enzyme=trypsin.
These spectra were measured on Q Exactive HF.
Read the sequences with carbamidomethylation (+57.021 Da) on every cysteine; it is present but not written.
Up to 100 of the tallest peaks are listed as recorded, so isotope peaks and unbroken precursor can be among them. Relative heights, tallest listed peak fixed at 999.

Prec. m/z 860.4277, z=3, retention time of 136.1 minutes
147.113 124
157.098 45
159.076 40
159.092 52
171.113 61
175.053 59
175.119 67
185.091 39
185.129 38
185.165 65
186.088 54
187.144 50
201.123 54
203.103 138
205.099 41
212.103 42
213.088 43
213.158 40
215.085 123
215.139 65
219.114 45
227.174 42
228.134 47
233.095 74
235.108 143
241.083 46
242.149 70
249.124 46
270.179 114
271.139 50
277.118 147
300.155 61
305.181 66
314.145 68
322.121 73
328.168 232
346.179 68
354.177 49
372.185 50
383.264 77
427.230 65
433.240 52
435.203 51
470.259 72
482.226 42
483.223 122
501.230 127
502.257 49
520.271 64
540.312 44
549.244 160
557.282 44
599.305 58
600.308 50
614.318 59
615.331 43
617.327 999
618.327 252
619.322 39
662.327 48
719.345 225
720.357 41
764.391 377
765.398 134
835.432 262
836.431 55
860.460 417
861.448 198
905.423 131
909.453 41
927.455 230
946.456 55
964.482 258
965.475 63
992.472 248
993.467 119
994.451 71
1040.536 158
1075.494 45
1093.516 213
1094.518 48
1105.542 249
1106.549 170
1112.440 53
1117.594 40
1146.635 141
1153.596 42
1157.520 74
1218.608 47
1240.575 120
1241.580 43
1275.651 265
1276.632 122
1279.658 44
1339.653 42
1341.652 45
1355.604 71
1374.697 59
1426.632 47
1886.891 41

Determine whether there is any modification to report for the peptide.
Nope.

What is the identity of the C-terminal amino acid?
Lysine [K].

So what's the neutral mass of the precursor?
That works out to 2578.261 Da: (m/z − 1.00728) × 3.

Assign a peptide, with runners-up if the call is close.
1. AAQTELGQQILADFEEAFPSQGTK - high, 99%

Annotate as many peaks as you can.
147.113 → y1
305.181 → y3
433.240 → y4
520.271 → y5
617.327 → y6
764.391 → y7
835.432 → y8
964.482 → y9
1093.516 → y10
1240.575 → y11
1355.604 → y12
1426.632 → y13
271.139 → b3
372.185 → b4
501.230 → b5
614.318 → b6
927.455 → b9
1040.536 → b10
502.257 → y5-H2O
599.305 → y6-H2O
300.155 → y6-H2O^2
946.456 → y9-H2O
1075.494 → y10-H2O
354.177 → b4-H2O
483.223 → b5-H2O
909.453 → b9-H2O
157.098 → PS-CO internal
159.076 → GT internal
171.113 → LG internal
185.091 → PS internal
185.129 → LA internal
186.088 → GQ internal
219.114 → AF internal
227.174 → IL internal
242.149 → QI internal
249.124 → FE-CO internal
277.118 → FE internal
314.145 → GQQ internal
427.230 → LGQQ internal
618.327 → y6 M+1
765.398 → y7 M+1
836.431 → y8 M+1
1094.518 → y10 M+1
1241.580 → y11 M+1

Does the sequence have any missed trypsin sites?
None were missed.

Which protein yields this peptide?
Vacuolar protein sorting-associated protein 53 homolog (VPS53, Q5VIR6), residues 206 to 229.

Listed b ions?
b3, b4, b5, b6, b9 and b10.